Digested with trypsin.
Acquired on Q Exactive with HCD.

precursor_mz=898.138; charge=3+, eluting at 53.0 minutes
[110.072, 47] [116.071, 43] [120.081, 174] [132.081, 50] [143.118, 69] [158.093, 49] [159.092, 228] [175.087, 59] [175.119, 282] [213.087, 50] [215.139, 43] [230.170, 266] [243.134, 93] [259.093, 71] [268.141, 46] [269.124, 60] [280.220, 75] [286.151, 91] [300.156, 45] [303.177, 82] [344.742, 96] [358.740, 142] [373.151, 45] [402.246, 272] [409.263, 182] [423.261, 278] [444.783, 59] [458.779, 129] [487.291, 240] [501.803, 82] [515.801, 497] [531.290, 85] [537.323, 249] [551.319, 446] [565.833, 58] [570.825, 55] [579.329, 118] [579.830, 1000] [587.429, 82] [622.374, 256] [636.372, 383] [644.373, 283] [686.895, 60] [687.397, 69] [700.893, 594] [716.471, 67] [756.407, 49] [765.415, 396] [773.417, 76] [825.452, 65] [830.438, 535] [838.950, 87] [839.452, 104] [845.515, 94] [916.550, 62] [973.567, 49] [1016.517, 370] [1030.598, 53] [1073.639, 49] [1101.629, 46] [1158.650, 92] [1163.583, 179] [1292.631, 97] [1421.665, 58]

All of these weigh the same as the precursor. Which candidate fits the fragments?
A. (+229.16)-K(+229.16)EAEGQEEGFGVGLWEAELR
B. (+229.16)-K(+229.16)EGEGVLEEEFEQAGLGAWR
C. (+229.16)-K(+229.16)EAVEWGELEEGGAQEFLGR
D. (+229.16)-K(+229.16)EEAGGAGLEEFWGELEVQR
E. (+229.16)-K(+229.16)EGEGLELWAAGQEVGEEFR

D, i.e. (+229.16)-K(+229.16)EEAGGAGLEEFWGELEVQR.

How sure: 99%
Ion assignments: 175.12 -> y1 | 303.18 -> y2 | 402.25 -> y3 | 531.29 -> y4 | 644.37 -> y5 | 773.42 -> y6 | 830.44 -> y7 | 1016.52 -> y8 | 1163.58 -> y9 | 1292.63 -> y10 | 1421.67 -> y11 | 587.43 -> b1 | 716.47 -> b2 | 358.74 -> b2^2 | 845.52 -> b3 | 423.26 -> b3^2 | 916.55 -> b4 | 458.78 -> b4^2 | 973.57 -> b5 | 487.29 -> b5^2 | 1030.60 -> b6 | 515.80 -> b6^2 | 1101.63 -> b7 | 551.32 -> b7^2 | 1158.65 -> b8 | 579.83 -> b8^2 | 636.37 -> b9^2 | 700.89 -> b10^2 | 765.42 -> b11^2 | 838.95 -> b12^2 | 158.09 -> y1-17 | 286.15 -> y2-17 | 570.83 -> b8-18^2 | 756.41 -> b11-18^2 | 1073.64 -> a7 | 215.14 -> LE-28 internal | 243.13 -> LE internal | 259.09 -> EE internal | 300.16 -> GLE internal | 373.15 -> WGE internal | 120.08 -> imm. F | 159.09 -> imm. W | 230.17 -> cleaved tag | 839.45 -> b12^2+i